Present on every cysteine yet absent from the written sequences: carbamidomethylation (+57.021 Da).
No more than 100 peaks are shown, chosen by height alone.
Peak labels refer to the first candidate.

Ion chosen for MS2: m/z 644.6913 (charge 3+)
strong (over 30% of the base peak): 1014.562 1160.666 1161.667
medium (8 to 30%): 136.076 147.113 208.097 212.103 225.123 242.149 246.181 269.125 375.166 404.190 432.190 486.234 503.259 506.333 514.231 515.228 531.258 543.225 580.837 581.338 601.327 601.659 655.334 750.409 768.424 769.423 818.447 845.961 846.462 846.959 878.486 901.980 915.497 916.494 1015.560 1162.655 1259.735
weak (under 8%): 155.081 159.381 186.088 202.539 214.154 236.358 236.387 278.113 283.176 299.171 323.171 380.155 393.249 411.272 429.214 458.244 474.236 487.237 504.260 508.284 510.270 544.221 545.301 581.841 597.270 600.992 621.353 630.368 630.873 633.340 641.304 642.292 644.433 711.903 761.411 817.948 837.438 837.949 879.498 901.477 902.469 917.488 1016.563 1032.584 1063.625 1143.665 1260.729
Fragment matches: {"147.11": "y1+ +K", "246.18": "y2+ +V", "393.25": "y3+ +F", "506.33": "y4+ +L", "750.41": "y6+ +ED", "1160.67": "y10+", "580.84": "y10++", "1259.74": "y11+ +V", "630.37": "y11++", "711.90": "y12++ +Y", "545.30": "y14+++ +PN", "845.96": "y15++ +G", "242.15": "b2+ +IQ", "299.17": "b3+ +G", "510.27": "b5+ +PN", "901.48": "y16-NH3++", "225.12": "b2-NH3+", "761.41": "b14-H2O++", "214.15": "a2+", "155.08": "internal-GP", "186.09": "internal-QG", "212.10": "internal-PN", "269.13": "internal-GPN", "278.11": "internal-NY", "283.18": "internal-PGK", "375.17": "internal-PNY", "411.27": "internal-PGKK", "432.19": "internal-GPNY", "474.24": "internal-PNYV", "136.08": "Imm-Y", "581.34": "y10++ isotope", "581.84": "y10++ 2nd isotope", "630.87": "y11++ isotope", "846.46": "y15++ isotope", "846.96": "y15++ 2nd isotope", "901.98": "y16-NH3++ isotope", "1161.67": "y10+ isotope", "1260.73": "y11+ isotope"}
Plausible peptides:
1) IQGPNYVPGKKEDLFVK | very strong
Chemical formula: C90H142N22O25
Share of listed intensity explained: 55%
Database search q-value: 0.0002
Species: Aspergillus brasiliensis
Precursor neutral mass: 1931.052 Da
Stretches of unproven order: I1-Q2, P4-N5, P8-K11, E12-D13

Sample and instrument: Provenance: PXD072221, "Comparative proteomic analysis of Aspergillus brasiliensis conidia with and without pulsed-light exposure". Sample species: Aspergillus brasiliensis CBS 101740. Shotgun proteomics compared Aspergillus brasiliensis conidia exposed to a high-fluence pulsed-light treatment (xenon lamp) with untreated conidia, to assess molecular alterations such as oxidative damage. Four biological replicates per condition, label-free. Conditions of this sample: strain: CBS 101740; material: conidia; treatment: pulsed light; dose: 1.24 J/cm2. The enzyme used for digestion was trypsin. What were the spectra measured on? Q Exactive HF.